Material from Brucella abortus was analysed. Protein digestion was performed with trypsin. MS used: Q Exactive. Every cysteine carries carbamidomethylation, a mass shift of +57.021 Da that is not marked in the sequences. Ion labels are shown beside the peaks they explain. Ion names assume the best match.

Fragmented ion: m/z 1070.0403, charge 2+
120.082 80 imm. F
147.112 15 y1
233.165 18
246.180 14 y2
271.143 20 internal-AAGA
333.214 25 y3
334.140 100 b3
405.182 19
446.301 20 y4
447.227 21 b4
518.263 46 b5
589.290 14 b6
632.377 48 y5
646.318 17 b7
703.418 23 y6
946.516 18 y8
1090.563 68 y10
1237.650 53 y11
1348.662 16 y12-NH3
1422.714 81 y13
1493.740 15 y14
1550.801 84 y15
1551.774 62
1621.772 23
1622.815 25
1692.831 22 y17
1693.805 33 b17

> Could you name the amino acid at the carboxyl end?
That is lysine (K).

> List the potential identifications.
ADFIAAGAGQFGSGWAWLSVK
Reliability: very high
Lower-ranked matches: n/a

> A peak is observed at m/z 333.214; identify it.
m/z 333.214 represents y3, namely the last 3 residues (SVK), charge 1+.